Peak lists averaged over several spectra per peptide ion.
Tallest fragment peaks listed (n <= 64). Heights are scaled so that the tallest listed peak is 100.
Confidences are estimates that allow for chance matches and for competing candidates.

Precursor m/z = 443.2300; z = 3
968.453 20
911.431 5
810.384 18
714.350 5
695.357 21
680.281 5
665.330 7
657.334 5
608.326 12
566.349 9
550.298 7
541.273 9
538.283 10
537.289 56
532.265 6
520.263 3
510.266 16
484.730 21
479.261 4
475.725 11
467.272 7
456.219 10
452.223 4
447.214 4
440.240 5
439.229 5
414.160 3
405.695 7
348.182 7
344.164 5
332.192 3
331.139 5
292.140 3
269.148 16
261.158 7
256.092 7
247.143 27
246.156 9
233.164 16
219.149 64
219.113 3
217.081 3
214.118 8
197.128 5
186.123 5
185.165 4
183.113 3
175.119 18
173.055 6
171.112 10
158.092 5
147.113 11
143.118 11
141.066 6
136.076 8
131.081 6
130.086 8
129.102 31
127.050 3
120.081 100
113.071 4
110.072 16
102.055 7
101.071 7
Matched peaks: {"175.119": "y1", "246.156": "y2", "440.240": "y3", "537.289": "y4", "269.148": "y4 2+", "608.326": "y5", "695.357": "y6", "348.182": "y6 2+", "810.384": "y7", "405.695": "y7 2+", "911.431": "y8", "456.219": "y8 2+", "968.453": "y9", "484.730": "y9 2+", "541.273": "y10 2+", "247.143": "b2", "158.092": "y1-NH3", "520.263": "y4-NH3", "447.214": "y8-H2O 2+", "475.725": "y9-H2O 2+", "532.265": "y10-H2O 2+", "219.149": "a2", "143.118": "internal LG-CO", "171.112": "internal LG", "217.081": "internal TD", "233.164": "internal FL-CO", "261.158": "internal FL", "292.140": "internal PH[+57.0215]", "110.072": "immonium H", "120.081": "immonium F", "538.283": "y4 isotope"}
Suggested sequence: VFLGTDSAPH[+57.0215]AR - near certain
PTMs: carbamidomethylation on H10 | Formula: C58H90N18O18 | Share of listed intensity explained: 70% | Bonds covered: 10 of 11 | Stretches of unproven order: V1-F2

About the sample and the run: This one is from Escherichia coli. Fragmentation: HCD.